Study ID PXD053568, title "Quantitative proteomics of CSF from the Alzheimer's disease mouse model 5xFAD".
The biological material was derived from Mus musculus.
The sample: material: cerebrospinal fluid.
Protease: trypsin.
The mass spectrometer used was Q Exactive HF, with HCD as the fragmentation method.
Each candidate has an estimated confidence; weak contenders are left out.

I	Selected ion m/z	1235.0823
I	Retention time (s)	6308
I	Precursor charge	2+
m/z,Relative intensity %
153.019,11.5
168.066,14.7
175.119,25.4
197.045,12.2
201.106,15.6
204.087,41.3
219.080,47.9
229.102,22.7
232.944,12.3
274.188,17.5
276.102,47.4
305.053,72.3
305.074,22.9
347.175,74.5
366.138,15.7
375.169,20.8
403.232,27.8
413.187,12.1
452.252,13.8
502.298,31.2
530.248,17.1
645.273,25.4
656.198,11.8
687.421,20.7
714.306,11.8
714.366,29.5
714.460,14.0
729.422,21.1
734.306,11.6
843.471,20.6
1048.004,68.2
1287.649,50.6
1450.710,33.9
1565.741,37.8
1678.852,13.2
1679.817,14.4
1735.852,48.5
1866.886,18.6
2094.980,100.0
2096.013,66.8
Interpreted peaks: 175.119 -> y1 | 201.106 -> internal PM-CO | 219.080 -> b2 | 229.102 -> internal PM | 274.188 -> y2 | 276.102 -> b3 | 347.175 -> a4 | 375.169 -> b4 | 403.232 -> y3 | 502.298 -> y4 | 530.248 -> internal PMMGL | 645.273 -> internal PMMGLD | 729.422 -> y6 | 734.306 -> b7 | 843.471 -> y7 | 1048.004 -> y18(2+) | 1287.649 -> y11 | 1450.710 -> y12 | 1565.741 -> y13 | 1678.852 -> y14 | 1735.852 -> y15 | 1866.886 -> y16 | 2094.980 -> y18
Peptide call: AM[+15.9949]GVPMMGLDYSDEINQVVEVR
P(correct): 99%
Alternatives: none
Mods: oxidation on M2
Formula: C104H169N27O36S3
Mass error: +4.6 ppm
Explained intensity: 67%
Cleavages seen: 15 of 21
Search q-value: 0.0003
From protein: Pregnancy zone protein (Pzp, Q61838)
Position in protein: 719-740
Taxon: Mus musculus
Order not fixed by the main ion series: A1-M2, P5-M6, S12-I15, Q17-V18